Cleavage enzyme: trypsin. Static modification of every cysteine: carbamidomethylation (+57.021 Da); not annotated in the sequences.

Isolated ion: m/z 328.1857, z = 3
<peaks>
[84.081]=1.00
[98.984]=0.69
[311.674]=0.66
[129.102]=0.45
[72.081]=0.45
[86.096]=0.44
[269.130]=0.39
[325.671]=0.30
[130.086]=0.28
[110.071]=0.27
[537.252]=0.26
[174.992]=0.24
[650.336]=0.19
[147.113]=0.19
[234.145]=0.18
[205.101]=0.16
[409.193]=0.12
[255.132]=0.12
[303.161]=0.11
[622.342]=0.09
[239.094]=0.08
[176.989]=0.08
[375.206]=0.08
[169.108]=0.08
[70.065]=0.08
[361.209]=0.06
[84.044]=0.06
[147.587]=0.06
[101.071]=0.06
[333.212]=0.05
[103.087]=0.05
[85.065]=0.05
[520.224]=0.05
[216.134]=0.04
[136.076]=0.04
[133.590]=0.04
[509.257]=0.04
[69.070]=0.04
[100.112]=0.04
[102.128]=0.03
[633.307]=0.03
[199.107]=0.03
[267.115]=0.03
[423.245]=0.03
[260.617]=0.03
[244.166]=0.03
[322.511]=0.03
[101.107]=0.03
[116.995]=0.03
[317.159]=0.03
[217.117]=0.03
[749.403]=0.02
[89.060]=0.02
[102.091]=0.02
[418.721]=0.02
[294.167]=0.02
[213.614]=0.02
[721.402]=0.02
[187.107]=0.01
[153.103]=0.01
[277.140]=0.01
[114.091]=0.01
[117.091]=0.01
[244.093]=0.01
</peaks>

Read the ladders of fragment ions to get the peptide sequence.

The uncharged mass of the precursor at m/z 328.1857 (3+) is 981.535 Da.

y ladder (C-terminus first), start = water + proton (19.018):
y1 147.113: +128.095 = K
y2 234.145: +87.032 = S
y3 333.212: +99.067 = V
The whole peptide (MH+) lies 649.33 above the last y ion, matching a stretch that the mass alone does not identify

b ladder, starting at 1.007 for a proton, read from the N-terminus:
b2 294.167: +293.160 = possibly H + R (order not shown)
b3 409.193: +115.026 = D
b4 537.252: +128.059 = Q
b5 650.336: +113.084 = L/I
b6 749.403: +99.067 = V
What remains between the final b ion and the whole peptide (MH+, less water)? 215.13 = possibly K + S (order not shown)

That gives [gap 293.160]DQLVSK; these steps do not settle the rest. Each L may be isoleucine.

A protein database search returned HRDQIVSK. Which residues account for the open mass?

HR weighs 293.160, for the gap of 293.160.
Its calculated mass is 981.536 Da, and the precursor gives 981.535.

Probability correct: 99%
Peaks accounted for: 147.113 (y1), 234.145 (y2), 333.212 (y3), 423.245 (y7^2+), 294.167 (b2), 147.587 (b2^2+), 409.193 (b3), 205.101 (b3^2+), 537.252 (b4), 269.130 (b4^2+), 650.336 (b5), 325.671 (b5^2+), 749.403 (b6), 375.206 (b6^2+), 418.721 (b7^2+), 129.102 (y1-18), 130.086 (y1-17), 216.134 (y2-18), 217.117 (y2-17), 277.140 (b2-17), 520.224 (b4-17), 260.617 (b4-17^2+), 633.307 (b5-17), 317.159 (b5-17^2+), 509.257 (a4), 622.342 (a5), 322.511 (prec-17^3+), 187.107 (internal-VS), 244.093 (internal-DQ), 72.081 (Imm-V), 84.044 (Imm-Q-17), 84.081 (Imm-K-17), 86.096 (Imm-L/I), 101.071 (Imm-Q), 101.107 (Imm-K), 110.071 (Imm-H)